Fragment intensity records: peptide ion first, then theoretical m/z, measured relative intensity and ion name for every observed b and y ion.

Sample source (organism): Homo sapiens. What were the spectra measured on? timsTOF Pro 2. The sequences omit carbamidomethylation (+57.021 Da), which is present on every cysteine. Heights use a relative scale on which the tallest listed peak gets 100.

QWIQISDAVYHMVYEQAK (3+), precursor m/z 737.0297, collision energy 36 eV
315.145	70	b2
428.229	55	b3
503.245	54	y8(2+)
584.776	100	y9(2+)
638.314	32	y5
669.372	23	b5
669.829	69	y11(2+)
727.343	77	y12(2+)
736.853	46	b12(2+)
737.383	44	y6
770.859	79	y13(2+)
786.387	40	b13(2+)
827.401	44	y14(2+)
868.423	71	y7
891.430	57	y15(2+)
947.972	23	y16(2+)
1005.482	70	y8
1168.546	33	y9
1338.651	24	y11

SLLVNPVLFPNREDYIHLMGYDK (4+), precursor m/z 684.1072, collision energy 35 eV
262.140	63	y2
314.207	100	b3
482.225	42	y4
613.265	36	y5
624.372	30	b6
726.349	48	y6
863.408	70	y7
875.914	92	y14(2+)
949.449	48	y15(2+)
1005.991	66	y16(2+)
1055.525	61	y17(2+)
1104.051	21	y18(2+)
1139.555	62	y9
1161.073	61	y19(2+)

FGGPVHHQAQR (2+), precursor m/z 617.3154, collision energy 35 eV
205.097	34	b2
262.119	30	b3
303.178	100	y2
359.171	10	b4
374.215	31	y3
458.240	41	b5
502.273	53	y4
595.299	69	b6
639.332	56	y5
732.358	61	b7
776.391	75	y6
860.416	29	b8
875.459	24	y7
931.453	19	b9
972.512	14	y8
1029.534	4	y9
1086.555	15	y10

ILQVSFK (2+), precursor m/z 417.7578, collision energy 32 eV
294.181	44	y2
355.234	26	b3
381.213	100	y3
480.282	66	y4
541.334	24	b5
608.340	45	y5
721.424	52	y6

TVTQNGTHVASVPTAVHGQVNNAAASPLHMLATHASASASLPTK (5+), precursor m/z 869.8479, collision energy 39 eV
430.230	89	b4
601.294	48	b6
703.398	66	y7
839.401	44	b8
850.939	58	b17(2+)
861.468	61	y9
868.462	22	y17(2+)
916.988	74	y18(2+)
993.014	51	b20(2+)
996.023	63	y20(2+)
1009.506	80	b10
1031.541	100	y21(2+)
1067.060	40	y22(2+)
1069.564	71	y11
1096.538	22	b11
1107.057	48	b22(2+)
1142.575	12	b23(2+)
1195.607	78	b12
1213.612	80	b25(2+)
1241.648	42	y13
1257.128	60	b26(2+)
1464.744	44	b15

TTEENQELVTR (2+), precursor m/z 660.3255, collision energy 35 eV
276.167	100	y2
375.235	53	y3
461.188	21	b4
488.319	42	y4
617.362	31	y5
703.289	26	b6
745.420	15	y6
832.332	24	b7
859.463	28	y7
988.506	37	y8
1117.548	17	y9
1218.596	34	y10

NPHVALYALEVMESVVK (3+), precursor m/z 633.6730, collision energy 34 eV
246.181	45	y2
349.162	34	b3
432.282	50	y4
448.230	36	b4
519.267	41	b5
554.793	58	b10(2+)
561.324	44	y5
604.327	69	b11(2+)
632.352	100	b6
634.334	34	y11(2+)
692.365	27	y6
791.433	57	y7
795.415	47	b7
866.452	56	b8
920.476	34	y8
979.536	28	b9
1033.560	24	y9
1104.597	17	y10
1108.579	39	b10
1207.647	23	b11

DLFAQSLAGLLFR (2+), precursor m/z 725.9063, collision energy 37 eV
376.187	100	b3
447.224	96	b4
548.355	87	y4
605.377	98	y5
789.498	47	y7
1075.626	91	y10

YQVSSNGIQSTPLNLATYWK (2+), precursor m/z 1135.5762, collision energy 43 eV
292.129	48	b2
333.192	91	y2
391.198	59	b3
478.230	43	b4
496.255	23	y3
565.262	54	b5
597.303	100	y4
668.340	52	y5
679.305	41	b6
736.326	50	b7
781.424	8	y6
849.410	70	b8
895.467	50	y7
977.469	34	b9
1064.501	33	b10
1105.604	31	y9
1165.548	65	b11
1206.652	40	y10
1293.684	29	y11
1421.742	75	y12
1673.849	19	b16

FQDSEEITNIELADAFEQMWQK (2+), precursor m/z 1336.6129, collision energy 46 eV
461.251	60	y3
720.350	16	y5
736.278	18	b6
849.392	100	y6
1253.562	35	y10

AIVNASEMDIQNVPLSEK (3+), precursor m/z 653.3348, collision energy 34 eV
276.155	100	y2
363.187	20	y3
556.309	39	b6
573.324	22	y5
672.393	75	y6
685.352	28	b7
780.882	38	y14(2+)
786.436	51	y7
816.392	7	b8
914.494	64	y8
931.419	49	b9
1044.503	14	b10
1142.605	37	y10

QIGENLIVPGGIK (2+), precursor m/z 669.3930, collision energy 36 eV
471.293	97	y5
542.257	26	b5
570.361	100	y6
655.341	35	b6
683.445	84	y7
768.425	53	b7
796.529	69	y8
867.493	21	b8
910.572	35	y9
1096.636	64	y11

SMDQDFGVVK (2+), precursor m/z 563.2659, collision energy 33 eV
334.107	88	b3
345.250	100	y3
402.271	85	y4
549.340	60	y5
577.192	78	b5
664.366	86	y6
792.425	78	y7
907.452	56	y8